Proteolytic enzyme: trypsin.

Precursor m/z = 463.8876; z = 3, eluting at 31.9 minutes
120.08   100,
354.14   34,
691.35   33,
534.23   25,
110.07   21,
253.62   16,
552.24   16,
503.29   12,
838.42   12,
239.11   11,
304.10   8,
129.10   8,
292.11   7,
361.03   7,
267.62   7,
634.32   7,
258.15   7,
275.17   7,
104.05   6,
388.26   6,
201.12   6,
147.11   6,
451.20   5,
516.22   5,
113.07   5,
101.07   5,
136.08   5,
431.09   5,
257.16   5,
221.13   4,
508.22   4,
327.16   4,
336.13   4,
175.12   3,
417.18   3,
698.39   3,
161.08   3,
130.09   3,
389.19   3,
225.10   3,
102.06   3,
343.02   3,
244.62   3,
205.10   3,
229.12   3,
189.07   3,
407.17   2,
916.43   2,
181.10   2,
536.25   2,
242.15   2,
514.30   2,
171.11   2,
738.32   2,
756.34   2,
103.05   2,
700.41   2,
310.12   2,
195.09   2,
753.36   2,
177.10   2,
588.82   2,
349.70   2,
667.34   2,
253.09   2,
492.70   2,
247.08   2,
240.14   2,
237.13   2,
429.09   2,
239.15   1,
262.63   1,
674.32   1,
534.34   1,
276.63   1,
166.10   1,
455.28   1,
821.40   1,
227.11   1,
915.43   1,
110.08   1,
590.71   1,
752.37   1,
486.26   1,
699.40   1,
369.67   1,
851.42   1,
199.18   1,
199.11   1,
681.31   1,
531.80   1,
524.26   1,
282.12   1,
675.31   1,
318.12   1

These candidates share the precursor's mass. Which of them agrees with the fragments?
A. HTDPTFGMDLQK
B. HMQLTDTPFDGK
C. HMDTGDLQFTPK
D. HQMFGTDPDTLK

A, peptide HTDPTFGMDLQK. Matched b and y ions by option: 13 for A, 2 for B, 1 for C and 1 for D.

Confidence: 0.99
Matched peaks: 101.07 = imm. Q, 104.05 = imm. M, 110.07 = imm. H, 120.08 = imm. F, 129.10 = y1-H2O, 130.09 = y1-NH3, 147.11 = y1, 161.08 = internal GM-CO, 171.11 = internal PT-CO, 177.10 = internal FG-CO, 181.10 = internal PT-H2O, 189.07 = internal GM, 199.11 = internal PT, 201.12 = internal DL-CO, 205.10 = internal FG, 229.12 = internal DL, 239.11 = b2, 242.15 = internal LQ, 247.08 = internal MD, 257.16 = y2-H2O, 258.15 = y2-NH3, 267.62 = b5-H2O²⁺, 275.17 = y2, 276.63 = b5²⁺, 304.10 = internal GMD, 336.13 = b3-H2O, 354.14 = b3, 369.67 = b7-H2O²⁺, 388.26 = y3, 417.18 = internal GMDL, 451.20 = b4, 486.26 = y4-NH3, 492.70 = b9-H2O²⁺, 503.29 = y4, 534.23 = b5-H2O, 552.24 = b5, 634.32 = y5, 674.32 = y6-NH3, 681.31 = b6-H2O, 691.35 = y6, 738.32 = b7-H2O, 756.34 = b7, 838.42 = y7